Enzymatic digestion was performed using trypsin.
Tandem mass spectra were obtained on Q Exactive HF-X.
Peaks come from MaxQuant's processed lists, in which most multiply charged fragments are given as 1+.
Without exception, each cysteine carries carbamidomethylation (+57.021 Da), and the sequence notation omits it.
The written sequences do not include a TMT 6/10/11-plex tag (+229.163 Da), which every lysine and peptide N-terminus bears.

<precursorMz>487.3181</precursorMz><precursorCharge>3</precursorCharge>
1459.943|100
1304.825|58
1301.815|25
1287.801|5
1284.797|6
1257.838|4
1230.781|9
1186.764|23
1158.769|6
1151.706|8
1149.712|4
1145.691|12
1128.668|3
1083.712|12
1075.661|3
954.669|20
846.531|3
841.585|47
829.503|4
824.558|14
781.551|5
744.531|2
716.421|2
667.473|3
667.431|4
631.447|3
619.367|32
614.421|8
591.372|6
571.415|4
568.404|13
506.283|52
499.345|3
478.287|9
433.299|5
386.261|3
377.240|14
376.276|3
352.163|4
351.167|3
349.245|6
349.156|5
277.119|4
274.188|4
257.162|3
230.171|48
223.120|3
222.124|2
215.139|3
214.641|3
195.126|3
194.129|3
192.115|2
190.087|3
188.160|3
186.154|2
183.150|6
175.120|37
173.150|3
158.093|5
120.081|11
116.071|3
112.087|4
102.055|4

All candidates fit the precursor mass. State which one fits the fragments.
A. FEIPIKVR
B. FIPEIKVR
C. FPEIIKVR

A fits best. Matching b and y ions: 13 for A, 9 for B and 9 for C.

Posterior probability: 99%
Fragment assignments:
102.055	imm. E
112.087	imm. R-NH3
120.081	imm. F
158.093	y1-NH3
175.120	y1
230.171	cleaved tag
257.162	y2-NH3
274.188	y2
349.245	a1
377.240	b1
478.287	a2
506.283	b2
568.404	int. PIK
591.372	a3
614.421	y3-NH3
619.367	b3
631.447	y3
667.473	int. PIKV
716.421	b4
744.531	y4
824.558	y5-NH3
829.503	b5
841.585	y5
954.669	y6
1083.712	y7
1158.769	a6
1186.764	b6
1459.943	parent